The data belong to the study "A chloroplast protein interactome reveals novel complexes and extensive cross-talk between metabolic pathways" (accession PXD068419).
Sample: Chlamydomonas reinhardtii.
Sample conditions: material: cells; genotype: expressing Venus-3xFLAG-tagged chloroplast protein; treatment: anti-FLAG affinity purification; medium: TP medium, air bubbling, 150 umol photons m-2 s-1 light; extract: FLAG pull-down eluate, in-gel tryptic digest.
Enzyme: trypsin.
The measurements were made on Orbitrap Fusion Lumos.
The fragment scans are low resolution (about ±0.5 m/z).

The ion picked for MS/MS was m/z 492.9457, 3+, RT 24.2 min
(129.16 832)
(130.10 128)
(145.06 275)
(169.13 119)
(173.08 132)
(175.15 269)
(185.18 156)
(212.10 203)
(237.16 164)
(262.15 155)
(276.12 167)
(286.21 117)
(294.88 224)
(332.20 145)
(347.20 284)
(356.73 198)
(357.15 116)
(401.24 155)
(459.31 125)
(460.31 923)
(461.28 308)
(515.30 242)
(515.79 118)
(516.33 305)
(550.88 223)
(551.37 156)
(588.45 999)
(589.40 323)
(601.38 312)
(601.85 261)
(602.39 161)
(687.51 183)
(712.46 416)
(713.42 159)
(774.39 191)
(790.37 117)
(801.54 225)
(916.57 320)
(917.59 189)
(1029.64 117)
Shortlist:
#1 M(ox)KTAIDNVKLTAR | 0.99
Modified residues: oxidation on M1 | Elemental formula: C62H113N19O20S | Precursor mass error: +1.5 ppm | Share of listed intensity explained: 55% | Bond coverage: 10 of 12 | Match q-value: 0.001
Fragment assignments: 175.15 (y1) | 276.12 (b2) | 294.88 (y5^2+) | 347.20 (y3) | 401.24 (y7^2+) | 460.31 (y4) | 461.28 (y4 isotope) | 515.30 (y9^2+) | 550.88 (y10^2+) | 588.45 (y5) | 589.40 (y5 isotope) | 601.38 (y11^2+) | 687.51 (y6) | 790.37 (b7) | 801.54 (y7) | 916.57 (y8) | 917.59 (y8 isotope) | 1029.64 (y9)